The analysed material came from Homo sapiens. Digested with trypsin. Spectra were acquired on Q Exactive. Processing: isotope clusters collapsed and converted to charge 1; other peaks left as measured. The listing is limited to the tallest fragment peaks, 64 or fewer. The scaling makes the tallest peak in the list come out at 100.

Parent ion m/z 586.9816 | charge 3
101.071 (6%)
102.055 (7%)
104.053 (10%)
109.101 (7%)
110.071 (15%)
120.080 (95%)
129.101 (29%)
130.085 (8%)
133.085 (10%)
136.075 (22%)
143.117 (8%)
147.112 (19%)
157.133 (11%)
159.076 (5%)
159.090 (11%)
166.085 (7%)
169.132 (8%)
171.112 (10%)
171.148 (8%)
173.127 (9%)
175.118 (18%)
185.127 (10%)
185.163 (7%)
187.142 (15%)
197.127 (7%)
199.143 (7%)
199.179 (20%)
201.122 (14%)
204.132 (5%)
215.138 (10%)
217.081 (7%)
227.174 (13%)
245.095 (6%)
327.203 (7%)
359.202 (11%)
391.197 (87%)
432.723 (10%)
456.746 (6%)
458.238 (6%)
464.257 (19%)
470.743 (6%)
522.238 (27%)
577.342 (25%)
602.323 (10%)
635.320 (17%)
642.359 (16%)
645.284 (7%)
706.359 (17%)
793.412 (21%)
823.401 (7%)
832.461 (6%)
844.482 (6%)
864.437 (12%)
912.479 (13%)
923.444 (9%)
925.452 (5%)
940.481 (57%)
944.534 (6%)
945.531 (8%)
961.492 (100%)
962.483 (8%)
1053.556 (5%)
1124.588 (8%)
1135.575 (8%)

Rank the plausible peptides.
VHNLITDFLALMPM[Oxidation]K - 0.98

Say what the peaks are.
104.053 imm(M); 110.071 imm(H); 120.080 imm(F); 129.101 y1-18; 130.085 y1-17; 147.112 y1; 157.133 LA-28 internal; 185.127 LA internal; 187.142 IT-28 internal; 197.127 IT-18 internal; 199.179 LI-28 internal; 215.138 IT internal; 217.081 TD internal; 227.174 LI internal; 245.095 PM[Oxidation] internal; 391.197 y3; 458.238 y4-64; 464.257 b4; 470.743 b8^2; 522.238 y4; 577.342 b5; 635.320 y5; 642.359 y6-64; 706.359 y6; 793.412 b7; 923.444 b8-17; 940.481 b8; 1053.556 b9; 1124.588 b10